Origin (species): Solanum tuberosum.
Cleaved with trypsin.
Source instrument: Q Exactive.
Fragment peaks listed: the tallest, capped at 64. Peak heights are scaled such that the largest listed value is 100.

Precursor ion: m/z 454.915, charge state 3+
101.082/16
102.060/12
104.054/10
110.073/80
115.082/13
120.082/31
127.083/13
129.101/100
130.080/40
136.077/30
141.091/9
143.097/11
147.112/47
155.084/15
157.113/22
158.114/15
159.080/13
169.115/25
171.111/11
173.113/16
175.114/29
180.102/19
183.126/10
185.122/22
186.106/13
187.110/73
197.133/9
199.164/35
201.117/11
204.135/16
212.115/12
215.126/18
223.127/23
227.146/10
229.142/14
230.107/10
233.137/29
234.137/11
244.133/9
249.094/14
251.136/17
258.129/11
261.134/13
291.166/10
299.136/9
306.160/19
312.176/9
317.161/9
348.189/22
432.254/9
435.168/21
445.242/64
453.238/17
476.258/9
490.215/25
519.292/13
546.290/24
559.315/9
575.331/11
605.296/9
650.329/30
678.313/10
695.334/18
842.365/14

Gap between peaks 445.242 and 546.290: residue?
Subtraction gives 101.048, which matches the residue mass of threonine (T) (101.048).

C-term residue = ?
Lysine, written K.

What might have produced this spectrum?
IM[Oxidation]KTDLVTPGGSK [firm]

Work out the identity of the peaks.
104.054,immonium M
129.101,y1-H2O
147.112,y1
186.106,b3-H2O++
223.127,y5++
291.166,y3
348.189,y4
445.242,y5
546.290,y6
605.296,b5